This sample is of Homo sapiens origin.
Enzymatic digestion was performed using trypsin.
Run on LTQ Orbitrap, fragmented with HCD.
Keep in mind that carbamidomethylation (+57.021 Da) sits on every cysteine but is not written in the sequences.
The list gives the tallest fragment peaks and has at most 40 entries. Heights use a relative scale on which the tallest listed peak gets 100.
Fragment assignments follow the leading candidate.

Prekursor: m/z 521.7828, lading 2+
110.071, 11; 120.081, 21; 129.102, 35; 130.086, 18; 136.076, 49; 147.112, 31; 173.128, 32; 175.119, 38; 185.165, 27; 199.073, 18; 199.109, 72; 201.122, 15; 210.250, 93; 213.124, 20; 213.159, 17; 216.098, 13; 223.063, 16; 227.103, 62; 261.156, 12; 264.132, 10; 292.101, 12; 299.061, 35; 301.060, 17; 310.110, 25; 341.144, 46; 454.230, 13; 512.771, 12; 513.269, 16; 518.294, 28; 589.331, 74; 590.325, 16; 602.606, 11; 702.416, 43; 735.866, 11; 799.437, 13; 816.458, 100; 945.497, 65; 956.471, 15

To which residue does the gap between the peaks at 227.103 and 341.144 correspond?
The separation is 114.041, consistent with asparagine (N) at residue mass 114.043.

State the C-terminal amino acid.
Arginine, symbol R.

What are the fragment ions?
175.119 y1, 199.109 a2, 227.103 b2, 341.144 b3, 454.230 b4, 512.771 p-H2O 2+, 513.269 p-NH3 2+, 518.294 y4, 589.331 y5, 702.416 y6, 799.437 y7-NH3, 816.458 y7, 945.497 y8

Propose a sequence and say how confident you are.
PENLATLER [near certain]

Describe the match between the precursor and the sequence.
+5.3 ppm, based on a calculated m/z of 521.7800.

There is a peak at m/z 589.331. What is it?
At m/z 589.331: y5, corresponding to the last 5 residues (ATLER), charge 1+.

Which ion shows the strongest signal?
m/z 816.458 is assigned as y7, that is, the last 7 residues (NLATLER), charge 1+.

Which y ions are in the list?
y1, y4, y5, y6, y7 and y8.